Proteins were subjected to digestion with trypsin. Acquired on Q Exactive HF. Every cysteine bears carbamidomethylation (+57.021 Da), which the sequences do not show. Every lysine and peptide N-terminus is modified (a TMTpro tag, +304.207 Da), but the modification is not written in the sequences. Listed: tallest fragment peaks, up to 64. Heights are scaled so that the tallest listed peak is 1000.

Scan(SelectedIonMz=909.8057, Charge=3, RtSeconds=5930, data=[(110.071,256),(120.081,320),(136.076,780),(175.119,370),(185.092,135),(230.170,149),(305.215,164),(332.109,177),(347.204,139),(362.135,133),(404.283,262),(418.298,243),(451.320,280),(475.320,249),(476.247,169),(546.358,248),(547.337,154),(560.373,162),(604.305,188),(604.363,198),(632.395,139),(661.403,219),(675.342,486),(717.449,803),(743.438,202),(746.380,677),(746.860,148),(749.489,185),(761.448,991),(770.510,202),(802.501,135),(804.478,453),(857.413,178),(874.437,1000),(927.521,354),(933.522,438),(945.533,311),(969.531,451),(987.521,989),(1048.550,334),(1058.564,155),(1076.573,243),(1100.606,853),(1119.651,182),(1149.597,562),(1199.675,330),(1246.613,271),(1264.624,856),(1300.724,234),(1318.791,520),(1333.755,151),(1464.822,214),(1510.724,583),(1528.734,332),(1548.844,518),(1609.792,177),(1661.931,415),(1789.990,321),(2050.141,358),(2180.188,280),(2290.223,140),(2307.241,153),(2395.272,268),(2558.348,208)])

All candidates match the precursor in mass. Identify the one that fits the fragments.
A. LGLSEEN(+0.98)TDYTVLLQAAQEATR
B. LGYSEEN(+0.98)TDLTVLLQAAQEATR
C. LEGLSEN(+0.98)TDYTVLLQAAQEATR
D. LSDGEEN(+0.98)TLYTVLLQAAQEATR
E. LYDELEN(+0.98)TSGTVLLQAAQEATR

Option C: LEGLSEN(+0.98)TDYTVLLQAAQEATR.

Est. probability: 99%
What each peak is: 175.119 -> y1, 347.204 -> y3, 476.247 -> y4, 604.305 -> y5, 675.342 -> y6, 746.380 -> y7, 874.437 -> y8, 987.521 -> y9, 1100.606 -> y10, 1199.675 -> y11, 1300.724 -> y12, 418.298 -> b1, 547.337 -> b2, 604.363 -> b3, 717.449 -> b4, 804.478 -> b5, 933.522 -> b6, 1048.550 -> b7, 1149.597 -> b8, 1264.624 -> b9, 1528.734 -> b11, 857.413 -> y8-NH3, 1246.613 -> b9-H2O, 1510.724 -> b11-H2O, 1609.792 -> b12-H2O, 332.109 -> int. SEN(+0.98), 136.076 -> imm(Y), 305.215 -> whole tag